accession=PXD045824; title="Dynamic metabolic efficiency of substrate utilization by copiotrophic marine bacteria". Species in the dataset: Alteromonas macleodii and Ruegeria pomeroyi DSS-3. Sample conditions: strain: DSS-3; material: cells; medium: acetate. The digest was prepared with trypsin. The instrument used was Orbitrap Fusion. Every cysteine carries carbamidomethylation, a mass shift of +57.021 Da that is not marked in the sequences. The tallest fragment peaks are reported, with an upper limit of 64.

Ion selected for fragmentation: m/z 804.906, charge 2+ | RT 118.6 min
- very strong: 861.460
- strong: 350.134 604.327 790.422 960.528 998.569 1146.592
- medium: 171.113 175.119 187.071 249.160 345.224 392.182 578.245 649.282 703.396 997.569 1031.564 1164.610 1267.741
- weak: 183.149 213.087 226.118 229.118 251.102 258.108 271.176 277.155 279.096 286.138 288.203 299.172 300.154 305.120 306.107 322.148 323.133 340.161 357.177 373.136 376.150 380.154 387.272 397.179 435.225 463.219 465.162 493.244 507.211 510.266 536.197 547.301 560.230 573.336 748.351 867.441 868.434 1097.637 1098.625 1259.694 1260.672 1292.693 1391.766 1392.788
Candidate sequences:
  ADYLDAVASVGCVLR	0.99
Modified residues: only the fixed ones
Theoretical neutral mass: 1607.7977 Da
Cleavages seen: 13 of 14
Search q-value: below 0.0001
Protein match: Lipoprotein, putative (SPO2781, Q5LPR8)
Location: 39-53
Taxon: Ruegeria pomeroyi
Measured neutral mass: 1607.797 Da
Ions assigned: 171.113 int(AV); 175.119 y1; 187.071 b2; 229.118 int(LD); 249.160 int(YL-CO); 251.102 int(DY-CO); 271.176 y2-NH3; 277.155 int(YL); 279.096 int(DY); 286.138 int(DAV); 288.203 y2; 300.154 int(LDA); 350.134 b3; 357.177 int(DAVA); 387.272 y3; 392.182 int(DYL); 435.225 a4; 463.219 b4; 507.211 int(DYLD); 547.301 y4; 560.230 b5-H2O; 578.245 b5; 604.327 y5; 649.282 b6; 703.396 y6; 748.351 b7; 790.422 y7; 861.460 y8; 960.528 y9; 1031.564 y10; 1146.592 y11
Probable second peptide in the scan: NPQGLVPVLDIDGLR [z=2] - 340.161 b3; 345.224 y3; 510.266 b5; 573.336 y5; 997.569 y9